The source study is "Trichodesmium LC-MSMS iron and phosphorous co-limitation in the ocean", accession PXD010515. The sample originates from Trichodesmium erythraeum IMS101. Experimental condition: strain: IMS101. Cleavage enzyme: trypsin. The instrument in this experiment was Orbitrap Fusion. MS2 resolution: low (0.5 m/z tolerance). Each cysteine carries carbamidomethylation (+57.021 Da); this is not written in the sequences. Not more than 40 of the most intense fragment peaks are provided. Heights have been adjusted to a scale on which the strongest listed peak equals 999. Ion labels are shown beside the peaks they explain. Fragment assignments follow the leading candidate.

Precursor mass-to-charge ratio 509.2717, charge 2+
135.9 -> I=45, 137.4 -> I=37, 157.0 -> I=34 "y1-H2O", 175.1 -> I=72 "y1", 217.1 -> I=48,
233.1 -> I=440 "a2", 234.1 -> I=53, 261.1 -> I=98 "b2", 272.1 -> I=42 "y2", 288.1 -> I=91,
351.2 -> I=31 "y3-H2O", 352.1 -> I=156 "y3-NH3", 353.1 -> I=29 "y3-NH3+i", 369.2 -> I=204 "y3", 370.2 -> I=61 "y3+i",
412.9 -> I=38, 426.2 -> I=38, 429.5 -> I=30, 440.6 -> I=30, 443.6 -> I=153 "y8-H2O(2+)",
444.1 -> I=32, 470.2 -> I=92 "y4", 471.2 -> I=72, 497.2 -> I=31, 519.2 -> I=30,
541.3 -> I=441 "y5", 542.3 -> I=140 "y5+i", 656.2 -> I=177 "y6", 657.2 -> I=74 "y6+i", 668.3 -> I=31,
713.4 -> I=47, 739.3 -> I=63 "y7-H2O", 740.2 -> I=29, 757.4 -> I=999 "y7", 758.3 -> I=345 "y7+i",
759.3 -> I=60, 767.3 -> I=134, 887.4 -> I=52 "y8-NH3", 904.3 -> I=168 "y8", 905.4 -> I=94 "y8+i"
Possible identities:
- IFTDATPPR	secure, 99%
PTMs: none | Formula: C46H72N12O14 | Monoisotopic mass: 1016.5291 Da | Matched intensity: 82% | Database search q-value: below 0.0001 | From protein: Cell wall hydrolase/autolysin (Tery_4034, Q10XH3) | Organism: Trichodesmium erythraeum | Neutral mass: 1016.529 Da